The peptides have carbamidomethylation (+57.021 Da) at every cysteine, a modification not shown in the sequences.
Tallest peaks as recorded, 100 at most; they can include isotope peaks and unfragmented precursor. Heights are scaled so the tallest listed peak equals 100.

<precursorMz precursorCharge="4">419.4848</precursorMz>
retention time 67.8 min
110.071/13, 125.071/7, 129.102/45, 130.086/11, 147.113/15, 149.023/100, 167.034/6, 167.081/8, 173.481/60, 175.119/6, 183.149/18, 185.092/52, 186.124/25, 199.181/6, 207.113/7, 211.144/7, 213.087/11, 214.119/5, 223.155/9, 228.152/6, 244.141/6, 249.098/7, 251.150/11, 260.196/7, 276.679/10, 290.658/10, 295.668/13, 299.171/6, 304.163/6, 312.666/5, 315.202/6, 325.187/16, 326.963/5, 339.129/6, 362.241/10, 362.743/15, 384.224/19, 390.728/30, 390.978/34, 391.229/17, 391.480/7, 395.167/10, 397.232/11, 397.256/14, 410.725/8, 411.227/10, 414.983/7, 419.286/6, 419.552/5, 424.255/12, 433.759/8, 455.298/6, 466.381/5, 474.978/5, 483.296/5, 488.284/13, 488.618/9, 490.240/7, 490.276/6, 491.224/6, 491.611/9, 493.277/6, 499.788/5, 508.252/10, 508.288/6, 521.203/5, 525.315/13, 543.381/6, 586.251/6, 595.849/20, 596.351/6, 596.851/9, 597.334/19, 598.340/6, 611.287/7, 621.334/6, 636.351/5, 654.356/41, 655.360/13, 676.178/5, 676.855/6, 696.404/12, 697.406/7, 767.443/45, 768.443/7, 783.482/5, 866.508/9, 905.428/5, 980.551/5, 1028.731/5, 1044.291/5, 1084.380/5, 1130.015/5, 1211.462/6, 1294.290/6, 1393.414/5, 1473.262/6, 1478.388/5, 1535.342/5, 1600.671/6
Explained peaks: 147.113 (y1) | 260.196 (y2) | 397.256 (y3) | 525.315 (y4) | 654.356 (y5) | 767.443 (y6) | 384.224 (y6(2+)) | 866.508 (y7) | 433.759 (y7(2+)) | 980.551 (y8) | 595.849 (y10(2+)) | 488.284 (y13(3+)) | 390.728 (y14(4+)) | 213.087 (b2) | 129.102 (y1-H2O) | 130.086 (y1-NH3) | 508.288 (y4-NH3) | 636.351 (y5-H2O) | 339.129 (b4-H2O) | 185.092 (a2) | 414.983 (p-H2O(4+)) | 325.187 (int PIN) | 395.167 (int EQH) | 424.255 (int PINV) | 508.252 (int LEQH) | 110.071 (H immonium) | 390.978 (y14(4+) 13C) | 391.229 (y14(4+) 13C2) | 391.480 (y14(4+) 13C3) | 488.618 (y13(3+) 13C) | 596.351 (y10(2+) 13C) | 655.360 (y5 13C) | 768.443 (y6 13C)
Peptide matches:
  DPSGKPINVLEQHIK (near certain, 99%)
Monoisotopic mass: 1673.9101 Da
Bonds covered: 11 of 14
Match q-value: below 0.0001
Taxon: Chlamydomonas reinhardtii
Neutral mass: 1673.910 Da
Order not fixed by the main ion series: S3-K5, P6-I7

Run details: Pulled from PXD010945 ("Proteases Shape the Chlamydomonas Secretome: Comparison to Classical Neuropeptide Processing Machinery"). The sample analysed here came from Chlamydomonas reinhardtii. Conditions of this sample: material: soluble secretome of mating gametes; extract: SDS-PAGE gel slice, tryptic digest. Proteolytic enzyme: trypsin. Acquired on Orbitrap Fusion with HCD.